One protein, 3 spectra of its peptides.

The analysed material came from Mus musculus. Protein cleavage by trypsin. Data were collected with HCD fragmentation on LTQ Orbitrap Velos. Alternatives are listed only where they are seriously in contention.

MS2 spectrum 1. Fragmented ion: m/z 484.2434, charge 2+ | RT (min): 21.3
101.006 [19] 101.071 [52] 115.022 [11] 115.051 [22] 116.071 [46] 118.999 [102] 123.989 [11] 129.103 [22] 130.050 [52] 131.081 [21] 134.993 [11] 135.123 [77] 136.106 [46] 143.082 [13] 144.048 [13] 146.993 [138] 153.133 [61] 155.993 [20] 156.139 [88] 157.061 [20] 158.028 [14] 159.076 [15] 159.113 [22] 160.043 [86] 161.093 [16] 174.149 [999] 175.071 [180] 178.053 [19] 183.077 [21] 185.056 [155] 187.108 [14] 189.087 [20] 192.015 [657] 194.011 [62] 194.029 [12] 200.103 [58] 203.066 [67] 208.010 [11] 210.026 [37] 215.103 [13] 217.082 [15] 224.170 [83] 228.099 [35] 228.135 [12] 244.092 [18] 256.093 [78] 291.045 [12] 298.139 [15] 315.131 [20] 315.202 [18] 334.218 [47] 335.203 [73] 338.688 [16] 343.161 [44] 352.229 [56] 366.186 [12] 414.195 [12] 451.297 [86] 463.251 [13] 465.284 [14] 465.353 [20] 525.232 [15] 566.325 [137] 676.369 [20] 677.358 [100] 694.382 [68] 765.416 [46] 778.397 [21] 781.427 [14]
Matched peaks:
153.133 y1 +K(+6.02)
224.170 y2 +A
352.229 y3 +Q
451.297 y4 +V
566.325 y5 +D
694.382 y6 +Q
765.416 y7 +A
203.066 b2 +DS
135.123 y1-H2O
136.106 y1-NH3
334.218 y3-H2O
335.203 y3-NH3
676.369 y6-H2O
677.358 y6-NH3
338.688 y6-H2O++
185.056 b2-H2O
256.093 b3-H2O
175.071 a2
315.131 internal AQD
343.161 internal QDV
414.195 internal AQDV
101.071 immonium Q
Top hit: DSAQDVQAK(+6.02)
Confidence in the match: very strong

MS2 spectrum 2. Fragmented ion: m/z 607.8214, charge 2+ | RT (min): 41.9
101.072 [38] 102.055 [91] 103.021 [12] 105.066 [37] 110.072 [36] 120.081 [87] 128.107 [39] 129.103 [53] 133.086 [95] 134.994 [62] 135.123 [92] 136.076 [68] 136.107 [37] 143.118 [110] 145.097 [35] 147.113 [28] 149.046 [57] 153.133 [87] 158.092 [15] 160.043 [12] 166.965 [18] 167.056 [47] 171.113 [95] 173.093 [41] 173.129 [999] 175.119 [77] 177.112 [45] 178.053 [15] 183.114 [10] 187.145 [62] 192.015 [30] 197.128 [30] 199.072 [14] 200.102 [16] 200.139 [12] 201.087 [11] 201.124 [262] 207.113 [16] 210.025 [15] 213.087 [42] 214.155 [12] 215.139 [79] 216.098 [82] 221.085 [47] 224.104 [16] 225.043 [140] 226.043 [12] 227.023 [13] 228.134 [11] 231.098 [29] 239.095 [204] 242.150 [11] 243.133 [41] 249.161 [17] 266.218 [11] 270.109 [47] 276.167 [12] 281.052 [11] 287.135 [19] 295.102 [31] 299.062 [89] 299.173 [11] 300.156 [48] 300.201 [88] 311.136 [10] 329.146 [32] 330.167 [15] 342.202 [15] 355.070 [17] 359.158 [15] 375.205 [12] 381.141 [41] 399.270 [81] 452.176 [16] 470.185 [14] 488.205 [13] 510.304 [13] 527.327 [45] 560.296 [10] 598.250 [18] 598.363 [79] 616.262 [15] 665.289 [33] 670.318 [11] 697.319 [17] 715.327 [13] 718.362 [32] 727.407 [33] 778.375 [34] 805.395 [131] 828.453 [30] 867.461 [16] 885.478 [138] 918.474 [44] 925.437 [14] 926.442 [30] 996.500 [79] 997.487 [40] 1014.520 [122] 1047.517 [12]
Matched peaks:
153.133 y1 +K(+6.02)
300.201 y2 +F
399.270 y3 +V
527.327 y4 +Q
598.363 y5 +A
727.407 y6 +E
828.453 y7 +T
885.478 y8 +G
1014.520 y9 +E
201.124 b2 +SL
330.167 b3 +E
135.123 y1-H2O
136.107 y1-NH3
510.304 y4-NH3
867.461 y8-H2O
997.487 y9-NH3
183.114 b2-H2O
173.129 a2
173.093 internal EA-CO
200.102 internal AQ
200.139 internal QV-CO
201.087 internal EA
213.087 internal TE-H2O
215.139 internal LE-CO
228.134 internal QV
231.098 internal TE
243.133 internal LE
299.173 internal AQV
300.156 internal LEG
311.136 internal EAQ-H2O
329.146 internal EAQ
359.158 internal GTEA
375.205 internal QVF
101.072 immonium Q
102.055 immonium E
120.081 immonium F
Top hit: SLEGTEAQVFK(+6.02)
Confidence in the match: very strong

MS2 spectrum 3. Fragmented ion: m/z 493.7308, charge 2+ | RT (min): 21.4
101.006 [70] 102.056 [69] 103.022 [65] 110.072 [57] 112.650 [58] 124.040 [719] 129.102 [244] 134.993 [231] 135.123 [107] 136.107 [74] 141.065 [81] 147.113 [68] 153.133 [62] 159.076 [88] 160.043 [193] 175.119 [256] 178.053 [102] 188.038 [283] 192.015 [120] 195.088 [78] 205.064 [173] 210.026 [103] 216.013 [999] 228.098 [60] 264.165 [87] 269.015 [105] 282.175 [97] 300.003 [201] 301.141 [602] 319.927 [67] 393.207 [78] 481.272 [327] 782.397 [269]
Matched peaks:
153.133 y1 +K(+6.02)
282.175 y2 +E
481.272 y4 +AQ
782.397 y7 +SDV
205.064 b2 +GM(+15.99)
135.123 y1-H2O
136.107 y1-NH3
264.165 y2-H2O
393.207 y3-NH3
141.065 b2-CH4SO
228.098 b3-CH4SO
102.056 immonium E
Top hit: GM(+15.99)SDVAQEK(+6.02)
Confidence in the match: very strong

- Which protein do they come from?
  Protein flightless-1 homolog (Flii, Q9JJ28).

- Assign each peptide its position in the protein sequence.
  DSAQDVQAK (435-443), GMSDVAQEK (448-456), SLEGTEAQVFK (822-832).

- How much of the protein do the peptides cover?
  2% coverage, from 29 of 1271 residues.